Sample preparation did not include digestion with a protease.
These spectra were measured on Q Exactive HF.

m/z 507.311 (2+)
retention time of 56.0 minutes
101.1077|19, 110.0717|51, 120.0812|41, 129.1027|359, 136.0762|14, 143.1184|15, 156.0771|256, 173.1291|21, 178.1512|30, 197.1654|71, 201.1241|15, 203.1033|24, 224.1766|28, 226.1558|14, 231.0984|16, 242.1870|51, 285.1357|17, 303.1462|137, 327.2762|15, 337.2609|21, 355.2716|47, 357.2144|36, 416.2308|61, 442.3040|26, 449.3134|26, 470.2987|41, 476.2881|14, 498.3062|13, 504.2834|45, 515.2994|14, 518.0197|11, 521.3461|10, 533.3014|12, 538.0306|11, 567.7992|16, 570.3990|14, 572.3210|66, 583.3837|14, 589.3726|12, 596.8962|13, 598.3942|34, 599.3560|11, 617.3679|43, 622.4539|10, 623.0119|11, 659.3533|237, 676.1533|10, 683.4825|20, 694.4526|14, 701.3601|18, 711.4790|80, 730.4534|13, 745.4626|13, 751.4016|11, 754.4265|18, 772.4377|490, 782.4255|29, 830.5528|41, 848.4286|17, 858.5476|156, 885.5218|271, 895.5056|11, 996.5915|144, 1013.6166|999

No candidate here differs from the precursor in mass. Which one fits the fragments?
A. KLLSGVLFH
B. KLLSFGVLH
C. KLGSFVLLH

Best fit: A
b and y ions matched to peaks: 14 for A, 11 for B and 7 for C.

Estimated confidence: high
Matched peaks: 156.0771 [y1], 303.1462 [y2], 416.2308 [y3], 515.2994 [y4], 572.3210 [y5], 659.3533 [y6], 772.4377 [y7], 885.5218 [y8], 242.1870 [b2], 355.2716 [b3], 442.3040 [b4], 598.3942 [b6], 711.4790 [b7], 858.5476 [b8], 285.1357 [y2-H2O], 754.4265 [y7-H2O], 224.1766 [b2-H2O], 337.2609 [b3-H2O], 694.4526 [b7-NH3], 101.1077 [a1], 327.2762 [a3], 570.3990 [a6], 683.4825 [a7], 830.5528 [a8], 498.3062 [p-H2O^2], 1013.6166 [p], 173.1291 [int. LS-CO], 201.1241 [int. LS], 357.2144 [int. LSGV], 110.0717 [imm. H], 120.0812 [imm. F]